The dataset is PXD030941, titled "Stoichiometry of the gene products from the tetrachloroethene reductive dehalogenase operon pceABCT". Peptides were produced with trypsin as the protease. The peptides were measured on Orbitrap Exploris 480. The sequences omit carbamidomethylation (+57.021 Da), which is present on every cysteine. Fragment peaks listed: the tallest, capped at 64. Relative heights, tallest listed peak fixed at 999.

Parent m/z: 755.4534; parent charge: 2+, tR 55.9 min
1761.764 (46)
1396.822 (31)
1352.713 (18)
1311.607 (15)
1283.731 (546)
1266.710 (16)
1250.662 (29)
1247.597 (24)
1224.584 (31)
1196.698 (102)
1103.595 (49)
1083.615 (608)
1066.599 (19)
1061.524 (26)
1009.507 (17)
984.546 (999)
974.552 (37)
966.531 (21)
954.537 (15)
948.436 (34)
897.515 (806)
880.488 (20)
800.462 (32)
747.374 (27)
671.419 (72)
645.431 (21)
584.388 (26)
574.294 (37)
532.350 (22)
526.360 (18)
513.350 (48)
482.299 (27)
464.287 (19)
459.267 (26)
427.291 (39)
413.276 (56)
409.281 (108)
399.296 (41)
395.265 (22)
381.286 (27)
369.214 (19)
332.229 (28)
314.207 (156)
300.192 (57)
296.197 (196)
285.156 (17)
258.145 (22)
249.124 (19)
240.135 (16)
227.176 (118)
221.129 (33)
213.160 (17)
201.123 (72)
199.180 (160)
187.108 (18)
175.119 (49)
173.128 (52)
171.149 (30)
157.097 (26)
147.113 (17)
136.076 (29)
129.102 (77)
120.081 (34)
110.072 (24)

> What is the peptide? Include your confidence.
IISIVSPESAPIKR
Certainty: confident

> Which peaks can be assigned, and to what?
ion	m/z
int. IS-CO	173.128
y1	175.119
int. VS	187.108
a2	199.180
int. IS	201.123
int. IV	213.160
b2	227.176
b3-H2O	296.197
int. SIV	300.192
b3	314.207
int. SAPI	369.214
a4	399.296
b4-H2O	409.281
int. ISIV	413.276
b4	427.291
y4	513.350
b5	526.360
y5	584.388
y6	671.419
y7	800.462
y8-NH3	880.488
y8	897.515
y9-H2O	966.531
y9	984.546
y10	1083.615
y11	1196.698
y12-NH3	1266.710
y12	1283.731
y13	1396.822

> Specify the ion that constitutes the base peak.
Peak at m/z 984.546, assigned y9: the last 9 residues (SPESAPIKR), charge 1+.

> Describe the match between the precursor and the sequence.
With a calculated m/z of 755.4536, the error comes to -0.3 ppm.

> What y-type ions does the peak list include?
y1, y4, y5, y6, y7, y8, y9, y10, y11, y12 and y13.